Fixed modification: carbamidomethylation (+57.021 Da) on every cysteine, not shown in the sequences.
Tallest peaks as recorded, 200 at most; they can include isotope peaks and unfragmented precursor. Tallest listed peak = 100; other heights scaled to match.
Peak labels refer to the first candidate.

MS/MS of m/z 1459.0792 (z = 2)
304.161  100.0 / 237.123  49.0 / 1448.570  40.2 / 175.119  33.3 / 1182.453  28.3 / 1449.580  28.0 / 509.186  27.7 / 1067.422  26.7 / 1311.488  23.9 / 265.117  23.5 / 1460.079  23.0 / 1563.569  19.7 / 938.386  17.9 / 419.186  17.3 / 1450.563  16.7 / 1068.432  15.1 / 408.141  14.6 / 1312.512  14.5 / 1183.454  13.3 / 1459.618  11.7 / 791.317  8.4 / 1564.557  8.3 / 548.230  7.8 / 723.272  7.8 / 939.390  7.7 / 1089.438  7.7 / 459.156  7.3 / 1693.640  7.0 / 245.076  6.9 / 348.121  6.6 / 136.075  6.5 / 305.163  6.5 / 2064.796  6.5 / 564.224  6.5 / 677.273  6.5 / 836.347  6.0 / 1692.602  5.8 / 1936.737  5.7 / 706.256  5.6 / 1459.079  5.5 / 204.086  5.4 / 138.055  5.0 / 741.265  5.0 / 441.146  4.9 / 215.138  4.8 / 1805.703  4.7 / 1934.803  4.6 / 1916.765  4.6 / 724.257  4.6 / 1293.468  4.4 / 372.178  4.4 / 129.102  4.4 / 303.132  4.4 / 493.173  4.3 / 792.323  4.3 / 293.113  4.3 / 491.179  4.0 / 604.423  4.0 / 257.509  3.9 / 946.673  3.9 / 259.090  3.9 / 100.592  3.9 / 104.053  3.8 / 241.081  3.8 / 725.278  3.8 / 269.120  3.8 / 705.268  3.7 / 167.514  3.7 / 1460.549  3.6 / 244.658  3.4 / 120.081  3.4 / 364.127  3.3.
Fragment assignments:
175.119 → y1 +R
304.161 → y2 +E
419.186 → y3 +D
548.230 → y4 +E
677.273 → y5 +E
791.317 → y6 +N
938.386 → y7 +F
1067.422 → y8 +E
1182.453 → y9 +D
1311.488 → y10 +E
1448.570 → y11 +H
1563.569 → y12 +D
1692.602 → y13 +E
1805.703 → y14 +L
265.117 → b2 +TY
509.186 → b4 +ED
741.265 → b6 +MT
1293.468 → y10-H2O
1916.765 → y15-H2O
491.179 → b4-H2O
723.272 → b6-H2O
836.347 → b7-H2O
237.123 → a2
1450.563 → parent-NH3²⁺
1459.079 → parent²⁺
215.138 → int. TL
241.081 → int. EE-H2O
245.076 → int. ED
259.090 → int. EE
293.113 → int. YE
348.121 → int. DMT
372.178 → int. LEE
408.141 → int. YED
104.053 → imm M
120.081 → imm F
136.075 → imm Y
305.163 → y2 iso1
792.323 → y6 iso1
939.390 → y7 iso1
1068.432 → y8 iso1
1183.454 → y9 iso1
1449.580 → y11 iso1
Sequences that fit: {"TYEDMTLEELEDHEDEFNEEDER": "almost certain, 99%"}
Modified residues: none | Molecular formula: C120H173N29O54S | Theoretical neutral mass: 2916.1403 Da | Error: +1.2 ppm | Bonds covered: 17 of 22 | From protein: Phosducin-like protein 3 (PDCL3, Q9H2J4) | Location: 47-69 | Protein's organism: Homo sapiens | Observed mass: 2916.144 Da | Order taken from the database: T1-Y2, E3-D4, M5-T6, L7-E9

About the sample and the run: Source species: Homo sapiens. Conditions of this sample: material: kidney tissue; method: LC-MS/MS, Q Exactive HF. Protease used: trypsin. Fragmentation mode: HCD.